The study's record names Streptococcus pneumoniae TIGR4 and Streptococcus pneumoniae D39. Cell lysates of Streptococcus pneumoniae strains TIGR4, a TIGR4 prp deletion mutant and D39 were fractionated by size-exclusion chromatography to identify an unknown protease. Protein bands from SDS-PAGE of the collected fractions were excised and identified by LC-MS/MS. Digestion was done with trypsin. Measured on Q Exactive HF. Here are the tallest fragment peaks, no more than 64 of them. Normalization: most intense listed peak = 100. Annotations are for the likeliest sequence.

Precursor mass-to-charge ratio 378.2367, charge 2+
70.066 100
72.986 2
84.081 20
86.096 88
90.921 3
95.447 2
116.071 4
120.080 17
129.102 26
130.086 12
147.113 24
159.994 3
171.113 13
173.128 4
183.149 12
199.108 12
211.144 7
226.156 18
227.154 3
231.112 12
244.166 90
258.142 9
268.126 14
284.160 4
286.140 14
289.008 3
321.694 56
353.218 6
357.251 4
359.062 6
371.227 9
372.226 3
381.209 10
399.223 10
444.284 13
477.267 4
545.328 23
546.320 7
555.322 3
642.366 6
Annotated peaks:
immonium P	70.066
immonium K-NH3	84.081
immonium L/I	86.096
y1-H2O	129.102
y1-NH3	130.086
y1	147.113
PT-CO internal	171.113
a2	183.149
PT internal	199.108
b2	211.144
y2-H2O	226.156
y2	244.166
PTS internal	286.140
y6^2	321.694
y3	357.251
a4	371.227
b4-H2O	381.209
b4	399.223
y4	444.284
y5	545.328
First choice: LPTSLPK - very strong
Mods: none | Matched intensity: 83% | Cleavages seen: 6 of 6 | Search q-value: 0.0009 | Protein's organism: Streptococcus pneumoniae